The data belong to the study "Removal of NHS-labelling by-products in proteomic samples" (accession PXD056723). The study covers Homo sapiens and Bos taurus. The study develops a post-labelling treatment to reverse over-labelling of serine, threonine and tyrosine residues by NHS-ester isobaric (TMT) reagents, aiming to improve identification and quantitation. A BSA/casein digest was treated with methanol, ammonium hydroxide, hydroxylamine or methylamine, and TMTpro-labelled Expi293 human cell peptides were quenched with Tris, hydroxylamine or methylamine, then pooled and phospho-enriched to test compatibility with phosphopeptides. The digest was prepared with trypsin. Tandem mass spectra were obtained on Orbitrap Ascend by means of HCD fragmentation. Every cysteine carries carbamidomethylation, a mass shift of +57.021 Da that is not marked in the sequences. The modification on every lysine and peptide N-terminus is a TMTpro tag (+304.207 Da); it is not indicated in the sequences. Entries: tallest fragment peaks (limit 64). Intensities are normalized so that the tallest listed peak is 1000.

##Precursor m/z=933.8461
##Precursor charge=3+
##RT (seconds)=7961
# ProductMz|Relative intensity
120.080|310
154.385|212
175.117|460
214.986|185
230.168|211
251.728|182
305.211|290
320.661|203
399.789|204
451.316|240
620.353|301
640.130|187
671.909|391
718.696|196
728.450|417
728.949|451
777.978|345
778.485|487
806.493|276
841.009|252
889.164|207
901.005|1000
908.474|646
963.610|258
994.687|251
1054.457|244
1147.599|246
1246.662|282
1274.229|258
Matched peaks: 451.32 [y1 +K]; 908.47 [y5]; 671.91 [b6(2+)]; 728.45 [b7(2+) +L]; 777.98 [b8(2+) +V]; 806.49 [b9(2+) +G]; 1147.60 [y8-H3PO4]; 1246.66 [y9-H3PO4]; 841.01 [b10-H3PO4(2+)]; 305.21 [tag ion]; 728.95 [b7(2+) 13C]; 778.49 [b8(2+) 13C]
Putative peptide: KLYESLLVGS[+79.9663]LPDMNK, probability 0.90
Precursor mass error: -11.1 ppm | Residues whose order the peaks leave open: K1-L6, S10-L11, P12-N15